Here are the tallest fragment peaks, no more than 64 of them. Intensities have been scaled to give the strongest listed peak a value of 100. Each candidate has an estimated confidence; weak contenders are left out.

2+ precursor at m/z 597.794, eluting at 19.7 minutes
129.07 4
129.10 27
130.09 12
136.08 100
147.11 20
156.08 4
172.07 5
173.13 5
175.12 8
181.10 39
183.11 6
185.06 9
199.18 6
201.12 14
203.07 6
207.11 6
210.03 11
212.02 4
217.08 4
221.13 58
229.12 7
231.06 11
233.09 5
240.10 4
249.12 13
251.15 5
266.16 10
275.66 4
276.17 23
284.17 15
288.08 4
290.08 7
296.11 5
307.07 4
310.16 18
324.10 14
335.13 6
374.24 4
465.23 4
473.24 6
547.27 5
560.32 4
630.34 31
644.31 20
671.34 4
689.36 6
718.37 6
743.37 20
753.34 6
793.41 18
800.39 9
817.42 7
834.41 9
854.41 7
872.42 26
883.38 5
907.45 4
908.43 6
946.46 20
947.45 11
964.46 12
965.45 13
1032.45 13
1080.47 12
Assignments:
136.08 → imm. Y
221.13 → a2
129.10 → y1-H2O
147.11 → y1
946.46 → y7
284.17 → y2
249.12 → b2
130.09 → y1-NH3
266.16 → y2-H2O
800.39 → y6-NH3
817.42 → y6
689.36 → y5
547.27 → y8++
560.32 → y4
Rank 1: TFEQEYIHK [99%]
Mods: none
Formula: C55H79N13O17
Monoisotopic mass: 1193.5717 Da
Share of listed intensity explained: 39%
Bond coverage: 7 of 8
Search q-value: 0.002
Residues whose order the peaks leave open: Y6-I7

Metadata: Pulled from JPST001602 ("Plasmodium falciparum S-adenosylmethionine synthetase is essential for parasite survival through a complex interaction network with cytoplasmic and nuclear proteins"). The sample: organism: Plasmodium falciparum; strain: NF54; extract: streptavidin pull-down of biotinylated proteins; method: nanoLC-MS/MS Orbitrap Exploris 480 DDA positive mode. enzyme=trypsin. The data were collected using HCD fragmentation.